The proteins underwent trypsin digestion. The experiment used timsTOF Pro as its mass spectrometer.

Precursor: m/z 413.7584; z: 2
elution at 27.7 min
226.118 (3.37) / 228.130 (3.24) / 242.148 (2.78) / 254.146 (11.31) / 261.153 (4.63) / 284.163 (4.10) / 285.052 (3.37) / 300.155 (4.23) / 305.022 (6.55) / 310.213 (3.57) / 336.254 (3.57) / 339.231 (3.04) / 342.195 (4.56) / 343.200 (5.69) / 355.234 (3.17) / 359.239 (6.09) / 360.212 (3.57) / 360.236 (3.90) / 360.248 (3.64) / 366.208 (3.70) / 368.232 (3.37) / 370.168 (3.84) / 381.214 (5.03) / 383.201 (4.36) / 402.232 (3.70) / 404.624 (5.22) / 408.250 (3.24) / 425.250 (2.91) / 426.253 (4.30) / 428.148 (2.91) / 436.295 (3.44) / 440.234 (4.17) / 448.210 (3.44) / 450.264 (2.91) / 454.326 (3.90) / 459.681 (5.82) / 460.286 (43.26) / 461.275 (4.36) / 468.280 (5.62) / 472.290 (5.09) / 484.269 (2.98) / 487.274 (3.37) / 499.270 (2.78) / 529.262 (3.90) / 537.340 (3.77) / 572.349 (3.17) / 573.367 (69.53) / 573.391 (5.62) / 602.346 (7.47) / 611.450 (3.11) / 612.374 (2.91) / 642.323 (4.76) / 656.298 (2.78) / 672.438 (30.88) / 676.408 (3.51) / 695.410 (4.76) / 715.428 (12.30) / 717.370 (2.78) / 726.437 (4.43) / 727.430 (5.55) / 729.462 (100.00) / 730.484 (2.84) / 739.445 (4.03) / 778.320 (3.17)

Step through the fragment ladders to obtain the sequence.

Precursor m/z = 413.7584, charge = 2+, neutral mass = 825.502 Da.

Take water plus a proton (19.018) as the start and read the y series from the C-terminus:
y ion 359.239: +340.221 = a stretch that the mass alone does not identify
y ion 460.286: +101.047 = T
y ion 573.367: +113.081 = L/I
y ion 672.438: +99.071 = V
y ion 729.462: +57.024 = G
Gap from the last y ion to MH+: 97.05 = P

The b-ion series, read from the N-terminus, with a start of 1.007 (one proton):
b ion 254.146: +253.139 = a gap consistent with P + R
b ion 468.280: +214.134 = a gap consistent with L/I + T
From the last b ion to the whole peptide (MH+, less water): 340.22 = a stretch that the mass alone does not identify

The steps fix PGVLT[340.221 Da], where a mass stands for residues that they leave open. Each L may be isoleucine.

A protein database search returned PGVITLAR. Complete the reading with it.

- LAR: calculated 340.222, observed 340.221
The peptide's calculated mass is 825.507 Da.

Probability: 0.99
Peak annotations: y7 729.462; y5 573.367; y4 460.286; y6 672.438; b3 254.146; y3 359.239; b5 468.280